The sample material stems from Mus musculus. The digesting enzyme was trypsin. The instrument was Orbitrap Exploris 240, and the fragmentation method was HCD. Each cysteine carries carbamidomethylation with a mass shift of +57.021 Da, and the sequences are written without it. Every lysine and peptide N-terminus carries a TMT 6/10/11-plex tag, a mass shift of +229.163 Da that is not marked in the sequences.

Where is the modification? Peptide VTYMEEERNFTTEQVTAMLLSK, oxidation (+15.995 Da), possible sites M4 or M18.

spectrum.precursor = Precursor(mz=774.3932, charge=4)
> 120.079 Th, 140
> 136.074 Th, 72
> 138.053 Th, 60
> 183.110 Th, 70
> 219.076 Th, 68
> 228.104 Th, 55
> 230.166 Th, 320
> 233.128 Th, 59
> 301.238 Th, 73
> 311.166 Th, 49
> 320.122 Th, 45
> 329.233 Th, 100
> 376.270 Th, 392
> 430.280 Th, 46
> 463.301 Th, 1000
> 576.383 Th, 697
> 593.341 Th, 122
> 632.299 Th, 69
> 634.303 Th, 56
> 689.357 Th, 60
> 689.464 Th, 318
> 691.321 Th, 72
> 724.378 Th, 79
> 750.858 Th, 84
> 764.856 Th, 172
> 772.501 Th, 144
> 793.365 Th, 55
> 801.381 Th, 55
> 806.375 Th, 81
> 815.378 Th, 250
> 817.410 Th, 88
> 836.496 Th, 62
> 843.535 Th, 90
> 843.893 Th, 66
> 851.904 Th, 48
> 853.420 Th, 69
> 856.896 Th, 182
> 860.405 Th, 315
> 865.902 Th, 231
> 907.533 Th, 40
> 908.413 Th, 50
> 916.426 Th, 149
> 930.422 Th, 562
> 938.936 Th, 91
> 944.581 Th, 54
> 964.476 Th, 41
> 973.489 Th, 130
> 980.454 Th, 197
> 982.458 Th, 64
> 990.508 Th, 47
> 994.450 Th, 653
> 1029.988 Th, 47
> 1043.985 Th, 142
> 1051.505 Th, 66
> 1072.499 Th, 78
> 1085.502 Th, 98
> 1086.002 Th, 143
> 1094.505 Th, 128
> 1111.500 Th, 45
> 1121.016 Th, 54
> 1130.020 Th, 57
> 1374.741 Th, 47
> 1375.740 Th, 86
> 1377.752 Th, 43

The site of modification is M18; the peptide is VTYMEEERNFTTEQVTAM[+15.9949]LLSK. Agreement with b11++ at 815.378, b13++ at 930.422 and b14++ at 994.450 is found for M18 but not for M4.

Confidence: 99%
Fragment matches: 376.270 y1+, 463.301 y2+, 576.383 y3+, 689.464 y4+, 836.496 y5+, 907.533 y6+, 329.233 b1+, 430.280 b2+, 593.341 b3+, 724.378 b4+, 853.420 b5+, 982.458 b6+, 1111.500 b7+, 634.303 b8++, 691.321 b9++, 764.856 b10++, 815.378 b11++, 865.902 b12++, 930.422 b13++, 994.450 b14++, 1043.985 b15++, 1094.505 b16++, 1130.020 b17++, 772.501 y5-CH4SO+, 843.535 y6-CH4SO+, 944.581 y7-CH4SO+, 806.375 b11-H2O++, 856.896 b12-H2O++, 1085.502 b16-H2O++, 1086.002 b16-NH3++, 1121.016 b17-H2O++, 301.238 a1+, 219.076 int AM[+15.9949], 320.122 int TAM[+15.9949], 120.079 imm F, 136.074 imm Y, 230.166 whole tag